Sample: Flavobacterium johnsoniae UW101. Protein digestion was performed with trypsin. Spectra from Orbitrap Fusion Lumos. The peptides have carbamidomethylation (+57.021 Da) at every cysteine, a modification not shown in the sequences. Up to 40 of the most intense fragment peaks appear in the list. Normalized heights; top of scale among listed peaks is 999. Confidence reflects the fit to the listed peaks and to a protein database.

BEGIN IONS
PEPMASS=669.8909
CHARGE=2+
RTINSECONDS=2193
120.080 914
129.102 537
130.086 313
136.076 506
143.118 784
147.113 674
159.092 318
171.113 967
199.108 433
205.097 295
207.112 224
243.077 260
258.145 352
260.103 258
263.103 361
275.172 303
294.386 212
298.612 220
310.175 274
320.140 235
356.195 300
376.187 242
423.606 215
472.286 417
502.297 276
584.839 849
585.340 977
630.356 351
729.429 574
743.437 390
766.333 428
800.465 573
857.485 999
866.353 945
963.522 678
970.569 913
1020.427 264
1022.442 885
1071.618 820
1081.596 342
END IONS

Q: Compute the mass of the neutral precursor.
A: 1337.767 Da, obtained as 2 × (m/z − 1.00728).

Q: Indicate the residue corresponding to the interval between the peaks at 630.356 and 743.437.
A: Taking the difference yields 113.081, in agreement with leucine or isoleucine (L/I), residue mass 113.084.

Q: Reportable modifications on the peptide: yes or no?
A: Negative.

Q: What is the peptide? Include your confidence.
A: GLPTLNLQNIQK
Match confidence: 99%
Close rivals: none close

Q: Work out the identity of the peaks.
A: y1-H2O 129.102 | y1-NH3 130.086 | a2 143.118 | y1 147.113 | b2 171.113 | internal-PT 199.108 | y2-NH3 258.145 | y2 275.172 | internal-NLQ 356.195 | y4 502.297 | y10++ 584.839 | y10++ 13C 585.340 | y5 630.356 | y6 743.437 | y7 857.485 | y8 970.569 | y9 1071.618

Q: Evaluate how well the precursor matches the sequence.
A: That is an error of +0.4 ppm, since the calculated m/z is 669.8906.

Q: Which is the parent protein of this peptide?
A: Uncharacterized protein (Fjoh_4600, A5FB20), residues 64 to 75.

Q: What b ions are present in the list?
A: b2.

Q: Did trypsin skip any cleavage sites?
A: Count: 0.